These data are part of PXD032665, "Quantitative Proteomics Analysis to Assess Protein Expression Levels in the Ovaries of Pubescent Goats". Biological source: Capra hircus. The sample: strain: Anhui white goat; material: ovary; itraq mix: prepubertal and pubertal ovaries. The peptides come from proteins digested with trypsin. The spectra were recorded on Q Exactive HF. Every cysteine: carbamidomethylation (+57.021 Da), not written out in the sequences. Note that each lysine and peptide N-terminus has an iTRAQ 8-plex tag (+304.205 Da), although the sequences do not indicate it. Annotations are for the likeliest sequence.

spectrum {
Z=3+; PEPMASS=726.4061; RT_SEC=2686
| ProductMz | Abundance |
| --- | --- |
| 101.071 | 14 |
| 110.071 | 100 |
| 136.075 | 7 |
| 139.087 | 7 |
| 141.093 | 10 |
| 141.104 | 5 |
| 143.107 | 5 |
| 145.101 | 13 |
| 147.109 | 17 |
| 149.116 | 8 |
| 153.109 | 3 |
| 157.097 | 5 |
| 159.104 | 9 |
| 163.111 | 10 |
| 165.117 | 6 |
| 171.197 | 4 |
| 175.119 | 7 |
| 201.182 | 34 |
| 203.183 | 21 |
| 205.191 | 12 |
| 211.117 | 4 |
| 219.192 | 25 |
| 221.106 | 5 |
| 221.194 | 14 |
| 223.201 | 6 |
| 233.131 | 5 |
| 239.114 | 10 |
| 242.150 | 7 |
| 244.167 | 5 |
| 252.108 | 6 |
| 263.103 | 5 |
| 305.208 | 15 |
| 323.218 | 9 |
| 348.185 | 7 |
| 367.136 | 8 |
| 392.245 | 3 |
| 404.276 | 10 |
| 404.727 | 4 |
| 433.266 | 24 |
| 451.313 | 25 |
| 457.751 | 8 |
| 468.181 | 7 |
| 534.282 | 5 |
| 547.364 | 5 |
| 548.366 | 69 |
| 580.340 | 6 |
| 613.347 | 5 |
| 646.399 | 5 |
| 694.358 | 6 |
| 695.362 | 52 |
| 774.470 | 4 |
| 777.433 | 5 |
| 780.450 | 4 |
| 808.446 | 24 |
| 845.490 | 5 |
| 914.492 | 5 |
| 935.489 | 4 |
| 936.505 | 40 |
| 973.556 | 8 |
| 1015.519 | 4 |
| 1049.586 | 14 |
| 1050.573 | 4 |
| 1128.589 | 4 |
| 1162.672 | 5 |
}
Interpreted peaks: 101.071 is imm(Q), 110.071 is imm(H), 211.117 is internal-TH-CO, 239.114 is internal-TH, 242.150 is internal-IQ, 252.108 is internal-HN, 263.103 is internal-FD, 305.208 is tag ion, 367.136 is internal-HND, 433.266 is b1, 451.313 is y1, 457.751 is y5^2, 468.181 is internal-THND, 548.366 is y2, 580.340 is b2, 695.362 is b3, 777.433 is y4, 780.450 is a4, 808.446 is b4, 914.492 is y5, 936.505 is b5, 1049.586 is b6, 1162.672 is b7
Proposed peptide: QFDIQLLTHNDPK [99%]
PTMs: only the fixed ones
Theoretical neutral mass: 2176.2102 Da
Mass error: -6.3 ppm
Backbone bonds with an ion: 11 of 12
Protein's organism: Capra hircus
Neutral mass: 2176.196 Da